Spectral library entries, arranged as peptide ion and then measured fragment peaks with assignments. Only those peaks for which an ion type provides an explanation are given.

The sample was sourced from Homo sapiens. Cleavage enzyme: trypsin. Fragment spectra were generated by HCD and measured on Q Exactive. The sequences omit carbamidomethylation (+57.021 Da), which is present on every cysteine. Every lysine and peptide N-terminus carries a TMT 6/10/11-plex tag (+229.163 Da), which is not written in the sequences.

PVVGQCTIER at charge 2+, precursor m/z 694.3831
158.092 4 y1-NH3
175.119 40 y1
230.170 100 cleaved tag
287.134 4 y2-NH3
398.296 20 a2
426.291 29 b2
497.364 6 a3
525.360 32 b3
582.380 4 b4
685.867 4 precursor-NH3²⁺
710.437 13 b5
863.402 25 y7
870.469 4 b6
962.472 20 y8
971.514 16 b7
1061.545 5 y9
1084.602 4 b8
Reliability: 0.99

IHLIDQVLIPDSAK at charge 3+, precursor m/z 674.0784
185.092 5 int PD-CO
213.087 7 int PD
230.170 25 cleaved tag
240.660 5 b2²⁺
244.093 7 int DQ
297.202 15 b3²⁺
315.259 3 a1
343.254 10 b1
353.744 12 b4²⁺
373.716 8 y5²⁺
376.276 29 y1
411.258 45 b5²⁺
447.313 9 y2
475.287 100 b6²⁺
480.313 36 b2
515.817 3 b7-H2O²⁺
524.821 23 b7²⁺
534.345 43 y3
593.398 30 b3
649.372 18 y4
706.482 14 b4
746.425 86 y5
821.509 30 b5
859.511 6 y6
949.567 19 b6
972.591 3 y7
1048.635 11 b7
1161.721 6 b8
Reliability: 0.99

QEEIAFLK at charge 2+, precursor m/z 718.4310
120.081 9 imm(F)
230.170 100 cleaved tag
330.234 25 a1
358.229 40 b1
376.276 64 y1
459.277 11 a2
487.271 40 b2
489.360 27 y2
588.319 21 a3
616.314 77 b3
636.428 32 y3
701.405 14 a4
707.466 41 y4
709.426 7 precursor-H2O²⁺
709.923 10 precursor-NH3²⁺
729.398 39 b4
772.441 6 a5
800.435 55 b5
820.548 15 y5
919.510 8 a6
947.506 39 b6
949.594 15 y6
1060.592 17 b7
1078.637 14 y7
Reliability: 0.99

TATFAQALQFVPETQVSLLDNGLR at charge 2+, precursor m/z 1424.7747
175.119 19 y1
230.170 23 cleaved tag
303.224 13 a1
331.218 20 b1
374.261 8 a2
402.255 32 b2
442.241 8 y4-NH3
459.268 100 y4
475.308 9 a3
485.292 12 b3-H2O
503.303 57 b3
555.279 7 int PETQV
574.295 9 y5
622.375 23 a4
632.361 8 b4-H2O
650.371 42 b4
687.381 7 y6
693.412 7 a5
721.409 51 b5
821.472 19 a6
849.467 75 b6
887.494 11 y8
892.509 9 a7
920.504 59 b7
1033.587 31 b8
1161.646 44 b9
1215.675 13 y11
1280.724 8 a10
1308.716 20 b10
1407.783 17 b11
1441.765 67 y13
1540.841 13 y14
1541.841 14 y14 13C
1687.903 16 y15
1798.937 11 y16-NH3
1815.965 11 y16
1929.047 10 y17
Reliability: 0.99